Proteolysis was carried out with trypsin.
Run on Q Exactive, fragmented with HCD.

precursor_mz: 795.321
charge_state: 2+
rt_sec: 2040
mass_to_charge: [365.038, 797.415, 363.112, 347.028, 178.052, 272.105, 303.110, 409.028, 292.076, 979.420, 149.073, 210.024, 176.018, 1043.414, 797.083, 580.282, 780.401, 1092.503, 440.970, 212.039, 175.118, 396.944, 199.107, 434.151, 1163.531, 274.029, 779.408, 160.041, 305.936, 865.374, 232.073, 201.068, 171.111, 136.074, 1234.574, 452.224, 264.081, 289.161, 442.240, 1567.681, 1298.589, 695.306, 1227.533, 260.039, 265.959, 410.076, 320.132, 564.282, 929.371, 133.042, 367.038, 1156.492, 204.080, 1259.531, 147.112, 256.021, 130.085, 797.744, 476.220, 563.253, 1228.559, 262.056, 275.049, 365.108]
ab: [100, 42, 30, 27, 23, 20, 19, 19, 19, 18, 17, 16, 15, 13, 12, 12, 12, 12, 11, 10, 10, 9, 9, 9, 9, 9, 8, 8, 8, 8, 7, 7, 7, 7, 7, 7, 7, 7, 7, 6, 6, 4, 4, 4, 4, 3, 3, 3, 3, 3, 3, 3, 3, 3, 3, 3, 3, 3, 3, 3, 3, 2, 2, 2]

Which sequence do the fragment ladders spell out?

The neutral mass of the precursor (m/z 795.321, 2+) is 1588.627 Da.

y series, C-terminal end first, starting from the mass of water plus a proton (19.018):
y1 175.118: +156.100 = R
y? 289.161: +114.043 = a mass that would fit N, or G + G
y? 452.224: +163.063 = Y
y? 580.282: +128.058 = Q
y? 695.306: +115.024 = D
y? 929.371: +234.065 = a gap, perhaps M(+15.99) + S
y? 1043.414: +114.043 = N
y? 1156.492: +113.078 = L/I
y? 1227.533: +71.041 = A
y? 1298.589: +71.056 = A
Final y -> MH+: 291.05 = an open gap

b ladder (N-terminus first), start = proton (1.007):
b2 292.076: +291.069 = a gap, perhaps C(+57.02) + M
b3 363.112: +71.036 = A
b4 434.151: +71.039 = A

Together the steps give (291.069 Da)AALN(234.065 Da)DQY(114.043 Da)R, with each open stretch written as its mass. Mass does not tell L from I, so L stands for either.

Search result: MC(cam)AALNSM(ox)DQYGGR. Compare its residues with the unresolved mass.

291.069: MC(cam), 291.071 by calculation
234.065: SM(ox), 234.067 by calculation
114.043: GG, 114.043 by calculation
Peptide mass: 1588.643 Da (calculated).

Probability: 99%
Fragment matches: 133.042 = C(cam) immonium, 136.074 = Y immonium, 175.118 = y1, 264.081 = a2, 289.161 = y3, 292.076 = b2, 303.110 = internal C(cam)AA, 363.112 = b3, 434.151 = b4, 452.224 = y4, 563.253 = y5-NH3, 580.282 = y5, 695.306 = y6, 865.374 = y8-CH4SO, 929.371 = y8, 979.420 = y9-CH4SO, 1043.414 = y9, 1092.503 = y10-CH4SO, 1156.492 = y10, 1163.531 = y11-CH4SO, 1227.533 = y11, 1234.574 = y12-CH4SO, 1298.589 = y12